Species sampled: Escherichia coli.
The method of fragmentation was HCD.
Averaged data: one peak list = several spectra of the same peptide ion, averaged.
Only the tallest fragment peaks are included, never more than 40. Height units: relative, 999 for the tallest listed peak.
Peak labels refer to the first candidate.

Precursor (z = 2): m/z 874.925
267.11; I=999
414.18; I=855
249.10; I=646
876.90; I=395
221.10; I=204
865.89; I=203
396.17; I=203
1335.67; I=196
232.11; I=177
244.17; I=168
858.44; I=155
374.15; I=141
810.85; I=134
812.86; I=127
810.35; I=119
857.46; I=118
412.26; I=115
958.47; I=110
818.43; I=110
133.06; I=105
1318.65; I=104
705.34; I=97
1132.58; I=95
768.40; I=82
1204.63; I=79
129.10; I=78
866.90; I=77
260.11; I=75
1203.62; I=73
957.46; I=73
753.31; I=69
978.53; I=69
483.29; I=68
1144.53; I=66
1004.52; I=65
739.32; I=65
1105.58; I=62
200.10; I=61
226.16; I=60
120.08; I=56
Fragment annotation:
- y1, 133.06
- y7, 768.40
- y9, 978.53
- y12, 1335.67
- b2, 267.11
- b3, 414.18
- b2-H2O, 249.10
- b3-H2O, 396.17
- QA internal, 200.10
- PEMPIH internal, 705.34
- imm F, 120.08
Likeliest peptide: EHFPEMPIHLSVQAN
Estimated confidence: strong
Not ruled out: none
Calculated mass: 1747.8352 Da; Bonds covered: 5 of 14; From protein: tRNA hydroxylation protein P (trhP, P76403); Position in protein: 106-120; Taxon: Escherichia coli